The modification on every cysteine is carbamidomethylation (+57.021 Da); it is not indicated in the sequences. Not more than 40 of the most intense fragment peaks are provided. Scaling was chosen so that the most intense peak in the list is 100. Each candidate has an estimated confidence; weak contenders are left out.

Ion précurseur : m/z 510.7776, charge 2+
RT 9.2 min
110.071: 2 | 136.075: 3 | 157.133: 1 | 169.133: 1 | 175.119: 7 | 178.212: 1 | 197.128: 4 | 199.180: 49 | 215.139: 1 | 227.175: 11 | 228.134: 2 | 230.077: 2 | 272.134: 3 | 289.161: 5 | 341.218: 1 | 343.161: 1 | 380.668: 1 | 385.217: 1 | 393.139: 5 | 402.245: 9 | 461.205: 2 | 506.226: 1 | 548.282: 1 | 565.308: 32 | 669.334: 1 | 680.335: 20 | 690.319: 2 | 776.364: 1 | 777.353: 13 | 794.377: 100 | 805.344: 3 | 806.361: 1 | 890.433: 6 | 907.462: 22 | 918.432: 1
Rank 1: LLNDYLNR, probability 99%
PTMs: none
Elemental formula: C45H73N13O14
Monoisotopic mass: 1019.5400 Da
Error: +0.6 ppm
Backbone bonds with an ion: 7 of 7
Observed mass: 1019.541 Da
Order not shown by the fragments: none
Peak labels: 175.12 y1 | 289.16 y2 | 402.25 y3 | 565.31 y4 | 680.34 y5 | 794.38 y6 | 907.46 y7 | 227.18 b2 | 341.22 b3 | 272.13 y2-NH3 | 385.22 y3-NH3 | 548.28 y4-NH3 | 776.36 y6-H2O | 777.35 y6-NH3 | 890.43 y7-NH3 | 199.18 a2 | 228.13 internal LN | 230.08 internal ND | 343.16 internal LND | 393.14 internal NDY | 506.23 internal LNDY | 136.08 imm. Y

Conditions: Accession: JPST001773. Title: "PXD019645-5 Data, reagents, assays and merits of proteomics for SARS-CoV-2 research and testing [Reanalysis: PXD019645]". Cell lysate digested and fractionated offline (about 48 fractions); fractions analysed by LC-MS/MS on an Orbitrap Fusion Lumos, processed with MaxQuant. Proteins were subjected to digestion with trypsin. Measurements were performed with Orbitrap Fusion Lumos as the instrument.